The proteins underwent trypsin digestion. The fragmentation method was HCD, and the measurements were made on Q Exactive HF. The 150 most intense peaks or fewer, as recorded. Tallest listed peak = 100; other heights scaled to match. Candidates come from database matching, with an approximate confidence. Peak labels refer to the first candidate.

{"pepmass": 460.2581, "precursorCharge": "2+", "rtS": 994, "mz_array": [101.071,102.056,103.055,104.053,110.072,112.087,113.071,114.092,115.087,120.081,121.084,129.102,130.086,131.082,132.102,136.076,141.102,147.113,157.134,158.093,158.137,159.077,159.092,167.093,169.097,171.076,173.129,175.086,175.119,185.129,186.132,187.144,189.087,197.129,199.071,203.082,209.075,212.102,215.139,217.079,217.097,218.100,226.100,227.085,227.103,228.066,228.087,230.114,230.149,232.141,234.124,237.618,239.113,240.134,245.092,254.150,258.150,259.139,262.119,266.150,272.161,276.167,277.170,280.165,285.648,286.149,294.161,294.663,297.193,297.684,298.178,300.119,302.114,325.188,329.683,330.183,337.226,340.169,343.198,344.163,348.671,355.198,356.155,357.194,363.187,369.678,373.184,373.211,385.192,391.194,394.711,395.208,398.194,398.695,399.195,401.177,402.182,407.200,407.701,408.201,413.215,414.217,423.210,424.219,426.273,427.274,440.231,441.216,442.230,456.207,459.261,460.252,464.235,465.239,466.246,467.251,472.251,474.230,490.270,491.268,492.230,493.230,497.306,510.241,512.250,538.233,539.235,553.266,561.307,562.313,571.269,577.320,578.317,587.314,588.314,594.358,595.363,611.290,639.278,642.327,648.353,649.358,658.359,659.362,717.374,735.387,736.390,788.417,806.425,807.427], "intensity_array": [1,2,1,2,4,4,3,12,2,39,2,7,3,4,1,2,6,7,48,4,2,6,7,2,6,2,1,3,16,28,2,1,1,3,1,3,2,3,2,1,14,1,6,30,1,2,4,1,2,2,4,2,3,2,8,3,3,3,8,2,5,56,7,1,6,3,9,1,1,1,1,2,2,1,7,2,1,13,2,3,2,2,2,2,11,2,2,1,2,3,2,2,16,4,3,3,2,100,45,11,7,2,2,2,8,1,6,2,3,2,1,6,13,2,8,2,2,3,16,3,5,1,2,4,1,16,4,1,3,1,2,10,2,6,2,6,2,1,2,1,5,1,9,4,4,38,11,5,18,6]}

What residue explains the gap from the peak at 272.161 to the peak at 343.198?
Observed 71.037, residue mass 71.037, matched to alanine (A).

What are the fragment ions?
147.113 (y1 +K); 363.187 (y3 +SE); 464.235 (y4 +T); 577.320 (y5 +L); 648.353 (y6 +A); 735.387 (y7 +S); 806.425 (y8 +A); 185.129 (b2 +LA); 272.161 (b3 +S); 343.198 (b4 +A); 129.102 (y1-H2O); 130.086 (y1-NH3); 717.374 (y7-H2O); 788.417 (y8-H2O); 394.711 (y8-H2O 2+); 254.150 (b3-H2O); 325.188 (b4-H2O); 157.134 (a2); 212.102 (int. ASA-H2O); 230.114 (int. ASA); 102.056 (imm(E)); 158.137 (a2 iso1); 186.132 (b2 iso1); 465.239 (y4 iso1); 649.358 (y6 iso1); 736.390 (y7 iso1); 807.427 (y8 iso1)

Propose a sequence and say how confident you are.
#1 LASALTSEK, probability 0.99